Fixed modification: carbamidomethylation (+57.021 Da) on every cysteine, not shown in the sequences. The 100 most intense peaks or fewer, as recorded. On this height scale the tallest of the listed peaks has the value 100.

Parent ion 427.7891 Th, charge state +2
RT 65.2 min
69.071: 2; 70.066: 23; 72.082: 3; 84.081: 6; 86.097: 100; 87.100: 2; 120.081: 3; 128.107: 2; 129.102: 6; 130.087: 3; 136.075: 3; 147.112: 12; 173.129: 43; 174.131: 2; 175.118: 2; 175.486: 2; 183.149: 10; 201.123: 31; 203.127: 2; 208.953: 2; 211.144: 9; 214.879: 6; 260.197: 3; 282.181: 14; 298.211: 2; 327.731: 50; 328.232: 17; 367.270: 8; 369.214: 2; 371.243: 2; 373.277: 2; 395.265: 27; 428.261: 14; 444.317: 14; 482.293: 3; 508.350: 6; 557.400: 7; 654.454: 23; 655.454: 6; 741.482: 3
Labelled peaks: 147.11 y1, 260.20 y2, 373.28 y3, 444.32 y4, 557.40 y5, 654.45 y6, 327.73 y6++, 741.48 y7, 371.24 y7++, 201.12 b2, 482.29 b5, 129.10 y1-H2O, 130.09 y1-NH3, 173.13 a2, 183.15 internal PL-CO, 211.14 internal PL, 282.18 internal PLA, 298.21 internal LAL, 369.21 internal SPLA, 395.27 internal PLAL, 508.35 internal PLALI, 70.07 P immonium, 84.08 K-NH3 immonium, 86.10 L/I immonium, 87.10 L/I immonium isotope, 174.13 a2 isotope, 328.23 y6++ isotope, 655.45 y6 isotope
Best candidate: ISPLALIK (99%)
Mods: none; Elemental formula: C41H75N9O10; Mass error: -0.0 ppm; Matched intensity: 90%; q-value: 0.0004; Protein: Apolipoprotein B-100 (APOB, P04114); Position in protein: 222-229; Precursor neutral mass: 853.564 Da

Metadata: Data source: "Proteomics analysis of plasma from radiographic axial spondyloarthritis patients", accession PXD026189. The sample was prepared from Homo sapiens. Protease for the digest: trypsin. Measurements were performed with Q Exactive HF as the instrument.